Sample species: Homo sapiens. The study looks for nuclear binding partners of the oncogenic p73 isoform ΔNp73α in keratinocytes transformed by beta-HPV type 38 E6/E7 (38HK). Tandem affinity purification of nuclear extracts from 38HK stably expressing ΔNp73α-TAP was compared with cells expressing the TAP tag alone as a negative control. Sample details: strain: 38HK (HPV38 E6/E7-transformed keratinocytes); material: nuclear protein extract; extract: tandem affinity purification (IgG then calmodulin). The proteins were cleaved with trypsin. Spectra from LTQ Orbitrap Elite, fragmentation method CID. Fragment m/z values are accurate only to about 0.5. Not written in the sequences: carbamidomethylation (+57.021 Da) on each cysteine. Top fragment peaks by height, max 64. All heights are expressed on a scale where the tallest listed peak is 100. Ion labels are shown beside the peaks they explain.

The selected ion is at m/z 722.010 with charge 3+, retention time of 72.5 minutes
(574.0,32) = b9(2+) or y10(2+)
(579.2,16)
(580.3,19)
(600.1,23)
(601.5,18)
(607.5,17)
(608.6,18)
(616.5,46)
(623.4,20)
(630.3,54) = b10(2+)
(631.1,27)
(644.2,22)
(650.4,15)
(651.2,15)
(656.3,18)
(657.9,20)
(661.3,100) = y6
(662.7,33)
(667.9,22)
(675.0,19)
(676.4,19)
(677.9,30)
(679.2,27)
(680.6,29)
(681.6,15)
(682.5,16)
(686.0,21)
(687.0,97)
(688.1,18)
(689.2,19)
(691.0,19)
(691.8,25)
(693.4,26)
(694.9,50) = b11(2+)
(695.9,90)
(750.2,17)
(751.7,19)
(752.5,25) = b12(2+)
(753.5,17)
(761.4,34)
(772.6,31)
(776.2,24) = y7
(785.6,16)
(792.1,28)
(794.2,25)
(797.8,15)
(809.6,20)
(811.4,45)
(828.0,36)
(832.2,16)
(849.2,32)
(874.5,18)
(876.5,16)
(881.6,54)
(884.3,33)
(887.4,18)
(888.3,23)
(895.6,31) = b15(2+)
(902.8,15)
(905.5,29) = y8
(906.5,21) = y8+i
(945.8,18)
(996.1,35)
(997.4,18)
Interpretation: REFQLDLDEIEN[Deamidated]DNGTVR (0.55); REFQLDLDEIENDN[Deamidated]GTVR (0.40)
The fragments leave the site open.
Protein: Cytoskeleton-associated protein 5 (CKAP5, Q14008); Protein's organism: Homo sapiens; Observed mass: 2163.008 Da